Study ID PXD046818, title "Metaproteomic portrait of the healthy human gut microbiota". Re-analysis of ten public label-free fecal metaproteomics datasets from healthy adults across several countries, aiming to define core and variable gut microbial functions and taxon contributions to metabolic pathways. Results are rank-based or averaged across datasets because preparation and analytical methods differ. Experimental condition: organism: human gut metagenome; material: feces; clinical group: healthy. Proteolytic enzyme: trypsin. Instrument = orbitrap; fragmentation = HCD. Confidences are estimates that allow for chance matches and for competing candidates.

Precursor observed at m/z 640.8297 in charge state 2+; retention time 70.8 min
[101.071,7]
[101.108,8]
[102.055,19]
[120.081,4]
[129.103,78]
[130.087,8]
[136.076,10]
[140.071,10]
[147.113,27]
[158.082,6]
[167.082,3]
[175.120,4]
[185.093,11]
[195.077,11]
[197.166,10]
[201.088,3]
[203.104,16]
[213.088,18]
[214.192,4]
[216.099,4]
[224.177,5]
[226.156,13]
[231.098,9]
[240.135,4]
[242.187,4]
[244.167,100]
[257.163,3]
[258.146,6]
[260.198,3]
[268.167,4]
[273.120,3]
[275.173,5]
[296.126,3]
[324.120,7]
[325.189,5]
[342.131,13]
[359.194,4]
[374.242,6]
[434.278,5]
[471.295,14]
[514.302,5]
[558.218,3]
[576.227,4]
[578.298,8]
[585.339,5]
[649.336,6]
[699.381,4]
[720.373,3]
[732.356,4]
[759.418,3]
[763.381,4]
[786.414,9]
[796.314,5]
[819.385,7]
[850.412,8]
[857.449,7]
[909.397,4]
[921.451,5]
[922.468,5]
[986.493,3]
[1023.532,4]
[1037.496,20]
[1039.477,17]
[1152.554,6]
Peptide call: KLGYSGNTTDPK (confident)
Mods: none
Calculated mass: 1279.6408 Da
Precursor mass error: +3.1 ppm
Matched intensity: 52%
Bond coverage: 8 of 11
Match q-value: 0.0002
Precursor neutral mass: 1279.645 Da
Residues whose order the peaks leave open: G3-Y4, G6-N7
Assigned peaks:
m/z 244.167: y2
m/z 129.103: y1-H2O
m/z 147.113: y1
m/z 1037.496: b10
m/z 1039.477: y10
m/z 226.156: y2-H2O
m/z 136.076: Imm-Y
m/z 101.108: a1
m/z 130.087: y1-NH3
m/z 819.385: y8
m/z 1152.554: y11
m/z 922.468: b9
m/z 224.177: b2-H2O
m/z 359.194: y3
m/z 214.192: a2
m/z 242.187: b2
m/z 732.356: y7
m/z 720.373: b7
m/z 273.120: GNT internal